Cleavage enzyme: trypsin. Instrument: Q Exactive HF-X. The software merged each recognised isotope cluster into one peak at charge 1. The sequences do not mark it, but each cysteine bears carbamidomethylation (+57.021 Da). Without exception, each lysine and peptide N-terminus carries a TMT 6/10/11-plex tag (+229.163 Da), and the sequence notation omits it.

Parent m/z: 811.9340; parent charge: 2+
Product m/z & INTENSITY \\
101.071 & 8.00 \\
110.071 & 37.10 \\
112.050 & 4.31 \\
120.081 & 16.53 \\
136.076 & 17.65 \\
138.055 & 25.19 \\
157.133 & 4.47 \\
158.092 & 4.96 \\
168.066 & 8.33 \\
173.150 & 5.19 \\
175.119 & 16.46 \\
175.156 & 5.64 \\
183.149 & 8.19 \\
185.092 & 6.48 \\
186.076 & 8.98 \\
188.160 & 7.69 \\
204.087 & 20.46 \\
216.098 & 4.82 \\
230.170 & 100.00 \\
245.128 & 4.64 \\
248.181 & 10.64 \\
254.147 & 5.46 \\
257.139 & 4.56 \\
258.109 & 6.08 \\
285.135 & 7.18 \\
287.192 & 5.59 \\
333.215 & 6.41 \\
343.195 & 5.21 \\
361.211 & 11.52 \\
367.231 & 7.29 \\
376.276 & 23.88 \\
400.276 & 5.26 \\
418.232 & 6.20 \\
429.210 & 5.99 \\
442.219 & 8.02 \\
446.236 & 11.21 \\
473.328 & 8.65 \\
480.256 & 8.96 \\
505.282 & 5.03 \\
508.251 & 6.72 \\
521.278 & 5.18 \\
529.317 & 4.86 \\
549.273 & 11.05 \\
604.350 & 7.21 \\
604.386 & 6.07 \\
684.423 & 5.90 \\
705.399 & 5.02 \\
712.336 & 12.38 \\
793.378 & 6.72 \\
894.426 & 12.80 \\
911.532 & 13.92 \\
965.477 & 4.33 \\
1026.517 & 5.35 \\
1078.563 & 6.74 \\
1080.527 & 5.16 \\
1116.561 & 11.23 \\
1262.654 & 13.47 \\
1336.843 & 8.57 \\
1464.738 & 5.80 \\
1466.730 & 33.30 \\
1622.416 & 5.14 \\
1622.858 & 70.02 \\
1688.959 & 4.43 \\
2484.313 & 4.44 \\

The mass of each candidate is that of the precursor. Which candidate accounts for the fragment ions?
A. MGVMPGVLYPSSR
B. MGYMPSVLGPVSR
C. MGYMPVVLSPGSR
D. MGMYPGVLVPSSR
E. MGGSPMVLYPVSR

D fits best.

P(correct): 99%
Ions assigned:
immonium Y: 136.076
y1-17: 158.092
y1: 175.119
intact tag: 230.170
y2-17: 245.128
a1: 333.215
b1: 361.211
int PGVL: 367.231
b2: 418.232
y4-17: 429.210
y4: 446.236
a3: 521.278
b3: 549.273
b4: 712.336
y9: 911.532
b7: 965.477
b8: 1078.563
y12: 1262.654
prec: 1622.858